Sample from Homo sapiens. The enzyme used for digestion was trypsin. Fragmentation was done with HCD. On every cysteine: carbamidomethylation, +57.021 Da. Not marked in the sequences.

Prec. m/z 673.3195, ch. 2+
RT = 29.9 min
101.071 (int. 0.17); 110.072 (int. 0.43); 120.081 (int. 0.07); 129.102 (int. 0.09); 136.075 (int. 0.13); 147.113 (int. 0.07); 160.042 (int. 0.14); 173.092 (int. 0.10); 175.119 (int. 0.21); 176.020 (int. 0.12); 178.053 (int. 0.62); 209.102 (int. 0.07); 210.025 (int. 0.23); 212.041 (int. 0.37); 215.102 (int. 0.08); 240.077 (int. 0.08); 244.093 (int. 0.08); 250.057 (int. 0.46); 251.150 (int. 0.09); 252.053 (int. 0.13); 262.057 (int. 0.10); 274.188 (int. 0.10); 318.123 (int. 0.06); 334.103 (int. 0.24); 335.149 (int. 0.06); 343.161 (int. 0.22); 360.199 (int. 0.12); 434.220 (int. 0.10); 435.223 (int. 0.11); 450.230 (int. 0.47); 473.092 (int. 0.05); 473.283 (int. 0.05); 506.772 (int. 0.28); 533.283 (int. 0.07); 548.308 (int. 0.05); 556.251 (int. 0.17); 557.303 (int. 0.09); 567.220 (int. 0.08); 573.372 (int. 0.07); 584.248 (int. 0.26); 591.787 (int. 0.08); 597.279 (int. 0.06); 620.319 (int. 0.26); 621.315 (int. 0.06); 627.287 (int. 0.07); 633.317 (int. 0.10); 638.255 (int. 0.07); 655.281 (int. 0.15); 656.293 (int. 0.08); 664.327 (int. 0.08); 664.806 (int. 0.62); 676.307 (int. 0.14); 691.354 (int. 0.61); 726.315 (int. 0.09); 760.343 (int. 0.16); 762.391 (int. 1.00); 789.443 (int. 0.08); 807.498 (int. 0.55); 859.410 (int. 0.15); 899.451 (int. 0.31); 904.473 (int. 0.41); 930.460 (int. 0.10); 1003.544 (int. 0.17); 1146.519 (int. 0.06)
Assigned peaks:
ion	m/z
Imm-H	110.072
y1	175.119
int(HA)	209.102
int(LH)	251.150
y2-17	318.123
b2	334.103
y2	335.149
y3	434.220
y8^2	450.230
y9^2	506.772
y4	533.283
a4	556.251
b4	584.248
y5	620.319
a5	627.287
b5	655.281
precursor-17^2	664.806
y6	691.354
b6	726.315
y7	762.391
y8	899.451
Best hit: W[Dioxidation]DLHAASVVCR
Probability correct: 90%
Molecular formula: C57H88N18O18S | Mass error: -0.0 ppm | Explained intensity: 47% | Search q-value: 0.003 | Source protein: Lysyl oxidase homolog 3 (LOXL3, P58215) | Protein positions: 336-346